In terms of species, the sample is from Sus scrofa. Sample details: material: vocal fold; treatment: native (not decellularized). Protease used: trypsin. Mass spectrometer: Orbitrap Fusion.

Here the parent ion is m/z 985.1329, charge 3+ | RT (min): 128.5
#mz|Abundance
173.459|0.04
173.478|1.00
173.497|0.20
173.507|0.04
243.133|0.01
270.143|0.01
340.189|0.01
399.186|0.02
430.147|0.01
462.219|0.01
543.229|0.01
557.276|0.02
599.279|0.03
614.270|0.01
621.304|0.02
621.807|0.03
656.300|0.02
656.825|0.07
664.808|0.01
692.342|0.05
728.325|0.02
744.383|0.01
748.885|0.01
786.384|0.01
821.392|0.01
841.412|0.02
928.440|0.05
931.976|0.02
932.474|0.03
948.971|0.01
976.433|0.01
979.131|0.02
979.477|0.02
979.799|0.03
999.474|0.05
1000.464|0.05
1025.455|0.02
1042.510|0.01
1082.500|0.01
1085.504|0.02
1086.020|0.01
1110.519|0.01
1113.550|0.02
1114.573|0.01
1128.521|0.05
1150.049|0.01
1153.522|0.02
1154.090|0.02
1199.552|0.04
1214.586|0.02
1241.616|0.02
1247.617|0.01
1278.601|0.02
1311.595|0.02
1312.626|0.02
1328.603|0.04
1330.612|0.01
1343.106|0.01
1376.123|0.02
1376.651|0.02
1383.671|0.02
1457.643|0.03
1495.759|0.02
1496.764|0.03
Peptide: (+27.99)-QIEQEKSELQAALEEAEASLEHEEGK
Match probability: 90%
Modifications: formylation on the N-terminus
Intensity explained: 33%
Cleavages seen: 19 of 25
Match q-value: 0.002
Peak labels:
656.825,b11^2+
928.440,y8
1000.464,b8
999.474,y9
1128.521,y10
692.342,b12^2+
1199.552,y11
1328.603,y12
1457.643,y13
599.279,y5
621.807,b10^2+ 13C
1496.764,b13
1383.671,b12
728.325,y6
621.304,b10^2+
841.412,y7
1085.504,y20^2+
1113.550,b9
399.186,b3
1312.626,b11
557.276,b9^2+
1241.616,b10
979.477,precursor-17^3+
656.300,b5
1311.595,y12-17
979.131,precursor-18^3+
270.143,b2
1110.519,y10-18
821.392,y15^2+
748.885,b13^2+
664.808,y12^2+
462.219,y4